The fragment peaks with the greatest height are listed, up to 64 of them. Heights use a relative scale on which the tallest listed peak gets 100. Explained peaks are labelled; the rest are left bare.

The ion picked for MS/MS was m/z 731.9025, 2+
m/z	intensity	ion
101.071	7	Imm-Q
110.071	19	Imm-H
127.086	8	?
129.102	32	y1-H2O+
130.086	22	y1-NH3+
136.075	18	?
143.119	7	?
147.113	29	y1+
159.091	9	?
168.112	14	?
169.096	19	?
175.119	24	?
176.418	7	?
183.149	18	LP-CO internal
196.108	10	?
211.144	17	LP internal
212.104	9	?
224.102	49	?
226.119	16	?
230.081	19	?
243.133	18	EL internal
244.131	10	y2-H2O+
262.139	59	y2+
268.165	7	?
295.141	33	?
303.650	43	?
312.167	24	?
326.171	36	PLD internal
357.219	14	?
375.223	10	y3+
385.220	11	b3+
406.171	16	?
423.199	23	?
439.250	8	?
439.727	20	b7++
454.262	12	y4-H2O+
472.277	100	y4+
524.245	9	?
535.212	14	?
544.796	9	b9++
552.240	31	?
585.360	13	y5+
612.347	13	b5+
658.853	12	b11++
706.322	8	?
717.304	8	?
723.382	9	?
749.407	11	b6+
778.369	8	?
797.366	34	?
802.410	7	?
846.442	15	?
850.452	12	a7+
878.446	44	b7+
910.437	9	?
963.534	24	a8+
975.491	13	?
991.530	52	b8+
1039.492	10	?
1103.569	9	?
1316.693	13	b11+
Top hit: IRDVQHELPLDK (confidence 0.99)
Precursor mass error: -2.4 ppm
Intensity explained: 52%
Cleavages seen: 8 of 11
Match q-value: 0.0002
Protein: Complex I intermediate-associated protein 30, mitochondrial (NDUFAF1, Q9Y375)
Protein's organism: Homo sapiens
Order not fixed by the main ion series: I1-D3, V4-Q5

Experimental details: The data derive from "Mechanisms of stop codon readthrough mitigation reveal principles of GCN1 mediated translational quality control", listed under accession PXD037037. The study's record names Caenorhabditis elegans and Homo sapiens. Digestion protease: trypsin. Acquisition: HCD on Q Exactive HF.